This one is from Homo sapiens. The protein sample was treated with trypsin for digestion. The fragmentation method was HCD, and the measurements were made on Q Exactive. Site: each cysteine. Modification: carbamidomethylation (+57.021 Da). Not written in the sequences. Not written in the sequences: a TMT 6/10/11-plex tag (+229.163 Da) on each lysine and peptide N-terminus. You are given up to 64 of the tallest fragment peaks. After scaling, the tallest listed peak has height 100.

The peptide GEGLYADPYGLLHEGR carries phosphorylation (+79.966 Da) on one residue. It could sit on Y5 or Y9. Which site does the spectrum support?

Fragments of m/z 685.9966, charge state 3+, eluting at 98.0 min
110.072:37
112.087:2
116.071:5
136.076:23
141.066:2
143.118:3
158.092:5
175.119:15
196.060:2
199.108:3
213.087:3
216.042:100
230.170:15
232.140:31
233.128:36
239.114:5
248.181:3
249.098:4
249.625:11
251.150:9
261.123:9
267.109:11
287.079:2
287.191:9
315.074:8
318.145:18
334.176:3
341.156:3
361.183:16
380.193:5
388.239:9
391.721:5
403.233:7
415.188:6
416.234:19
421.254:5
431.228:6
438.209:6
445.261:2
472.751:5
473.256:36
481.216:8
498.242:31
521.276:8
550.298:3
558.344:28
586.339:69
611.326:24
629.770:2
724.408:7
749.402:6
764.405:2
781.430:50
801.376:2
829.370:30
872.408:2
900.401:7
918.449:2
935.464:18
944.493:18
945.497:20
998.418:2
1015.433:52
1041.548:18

The signal assigned to b5 at 829.370, y8 at 944.493 and b7 at 1015.433 is compatible with Y5 and not with Y9. With the modification at Y5, the peptide reads GEGLY[Phospho]ADPYGLLHEGR.

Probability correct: 0.99
Ions assigned:
- 175.119: y1
- 232.140: y2
- 361.183: y3
- 498.242: y4
- 249.625: y4++
- 611.326: y5
- 724.408: y6
- 781.430: y7
- 944.493: y8
- 472.751: y8++
- 1041.548: y9
- 521.276: y9++
- 287.191: b1
- 416.234: b2
- 473.256: b3
- 586.339: b4
- 829.370: b5
- 900.401: b6
- 1015.433: b7
- 158.092: y1-NH3
- 481.216: y4-NH3
- 764.405: y7-NH3
- 388.239: a2
- 445.261: a3
- 558.344: a4
- 801.376: a5
- 872.408: a6
- 213.087: int. DP
- 233.128: int. PY-CO
- 239.114: int. HE-CO
- 249.098: int. HE-H2O
- 251.150: int. LH
- 261.123: int. PY
- 267.109: int. HE
- 287.079: int. Y[Phospho]A-CO
- 315.074: int. Y[Phospho]A
- 318.145: int. PYG
- 334.176: int. YGL
- 380.193: int. LHE
- 421.254: int. GLLH
- 431.228: int. PYGL
- 110.072: Imm-H
- 112.087: Imm-R-NH3
- 136.076: Imm-Y
- 216.042: Imm-Y(ph)
- 230.170: whole tag
- 945.497: y8 iso1